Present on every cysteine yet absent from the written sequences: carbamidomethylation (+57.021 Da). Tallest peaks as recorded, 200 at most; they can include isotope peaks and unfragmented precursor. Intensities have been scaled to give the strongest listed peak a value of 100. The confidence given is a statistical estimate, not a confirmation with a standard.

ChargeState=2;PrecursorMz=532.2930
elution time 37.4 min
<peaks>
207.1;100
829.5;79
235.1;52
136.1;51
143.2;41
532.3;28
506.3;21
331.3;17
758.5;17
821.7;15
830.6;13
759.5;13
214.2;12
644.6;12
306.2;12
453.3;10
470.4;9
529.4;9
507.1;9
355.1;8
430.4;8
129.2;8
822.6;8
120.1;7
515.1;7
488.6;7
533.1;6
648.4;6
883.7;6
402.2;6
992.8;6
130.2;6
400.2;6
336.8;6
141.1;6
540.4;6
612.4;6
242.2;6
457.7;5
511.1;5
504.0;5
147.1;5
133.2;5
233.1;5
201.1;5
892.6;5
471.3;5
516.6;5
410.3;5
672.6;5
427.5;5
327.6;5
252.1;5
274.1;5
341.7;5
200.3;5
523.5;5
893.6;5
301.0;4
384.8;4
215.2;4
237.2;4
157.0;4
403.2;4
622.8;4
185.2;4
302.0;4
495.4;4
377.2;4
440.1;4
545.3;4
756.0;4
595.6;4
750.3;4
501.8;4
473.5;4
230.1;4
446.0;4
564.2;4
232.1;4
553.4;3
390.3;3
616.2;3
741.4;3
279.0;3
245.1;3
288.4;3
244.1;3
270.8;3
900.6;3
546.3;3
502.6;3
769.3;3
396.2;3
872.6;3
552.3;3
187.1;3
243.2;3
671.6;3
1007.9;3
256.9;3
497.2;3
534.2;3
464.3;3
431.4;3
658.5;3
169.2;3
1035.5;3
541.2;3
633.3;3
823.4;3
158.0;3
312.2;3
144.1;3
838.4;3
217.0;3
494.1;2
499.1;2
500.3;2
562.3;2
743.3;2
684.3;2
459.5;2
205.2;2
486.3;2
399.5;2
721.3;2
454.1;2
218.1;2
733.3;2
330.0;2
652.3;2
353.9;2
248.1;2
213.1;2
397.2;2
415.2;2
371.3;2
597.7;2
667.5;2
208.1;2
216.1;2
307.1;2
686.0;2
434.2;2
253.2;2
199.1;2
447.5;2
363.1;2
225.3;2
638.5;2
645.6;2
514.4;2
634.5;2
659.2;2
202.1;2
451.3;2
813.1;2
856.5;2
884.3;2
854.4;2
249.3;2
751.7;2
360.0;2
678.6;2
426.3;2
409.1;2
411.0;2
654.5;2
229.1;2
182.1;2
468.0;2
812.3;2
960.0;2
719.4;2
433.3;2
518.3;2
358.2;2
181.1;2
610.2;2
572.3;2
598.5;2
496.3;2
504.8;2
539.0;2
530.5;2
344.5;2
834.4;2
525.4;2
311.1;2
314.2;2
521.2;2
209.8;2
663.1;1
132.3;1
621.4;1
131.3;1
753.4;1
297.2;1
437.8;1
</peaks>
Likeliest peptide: AYANDVVLAK (high, 99%)
Chemical formula: C48H78N12O15 | Calculated mass: 1062.5710 Da | Organism: Methylorubrum extorquens | Order not shown by the fragments: A1-Y2, L8-A9
Peak assignments:
mz,ion
136.1,imm(Y)
147.1,y1
207.1,a2
235.1,b2
306.2,b3
331.3,y3
402.2,b4-H2O
430.4,y4
431.4,y4 isotope
529.4,y5
530.5,y5 isotope
644.6,y6
645.6,y6 isotope
733.3,b7
758.5,y7
829.5,y8
830.6,y8 isotope

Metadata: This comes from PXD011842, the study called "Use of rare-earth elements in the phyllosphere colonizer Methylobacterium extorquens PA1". The sample originates from Methylorubrum extorquens PA1. Sample details: strain: PA1; material: bacterial cells. Protease: trypsin. Instrument used: Orbitrap Fusion. Fragmentation used: HCD. Low-resolution MS/MS; allow 0.5 m/z on fragment masses.